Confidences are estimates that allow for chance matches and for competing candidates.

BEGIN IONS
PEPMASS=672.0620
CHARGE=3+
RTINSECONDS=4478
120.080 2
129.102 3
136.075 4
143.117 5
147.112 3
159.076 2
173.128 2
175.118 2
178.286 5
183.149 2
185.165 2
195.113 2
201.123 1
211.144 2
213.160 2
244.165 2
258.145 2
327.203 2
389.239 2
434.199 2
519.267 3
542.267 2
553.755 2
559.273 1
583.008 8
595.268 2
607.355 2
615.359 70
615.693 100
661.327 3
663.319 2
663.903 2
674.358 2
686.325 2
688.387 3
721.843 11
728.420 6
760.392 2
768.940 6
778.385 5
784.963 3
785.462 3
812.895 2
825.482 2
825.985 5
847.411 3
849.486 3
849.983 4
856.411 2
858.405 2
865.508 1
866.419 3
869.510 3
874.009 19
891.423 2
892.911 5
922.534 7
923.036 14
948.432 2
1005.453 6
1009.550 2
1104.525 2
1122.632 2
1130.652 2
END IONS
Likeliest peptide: GIPPLSLRPANPLGIEIEK
Chance of being right: 90%
Modifications: none
Formula: C92H156N24O26
Monoisotopic mass: 2013.1623 Da
Precursor mass error: +0.9 ppm
Bond coverage: 8 of 18
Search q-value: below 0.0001
Measured neutral mass: 2013.164 Da
Order not fixed by the main ion series: G1-I2, S6-P12, G14-E16, I17-E18
Marked peaks: 615.69 -> y17³⁺ isotope | 615.36 -> y17³⁺ | 874.01 -> y16²⁺ | 923.04 -> y17²⁺ isotope | 583.01 -> y16³⁺ | 922.53 -> y17²⁺ | 768.94 -> y14²⁺ | 143.12 -> a2 | 129.10 -> y1-H2O | 147.11 -> y1 | 688.39 -> y6 | 258.15 -> y2-H2O | 825.48 -> y15²⁺ | 389.24 -> y3 | 607.36 -> b12²⁺ | 663.90 -> b13²⁺

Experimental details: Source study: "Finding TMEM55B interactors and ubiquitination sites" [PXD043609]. organism=Homo sapiens. Conditions of this sample: strain: U2OS; material: cells; genotype: overexpression of TMEM55B-GFP; extract: GFP immunoprecipitation, gel bands. Digestion was done with trypsin. Fragmentation by HCD; spectra measured on Orbitrap Fusion Lumos.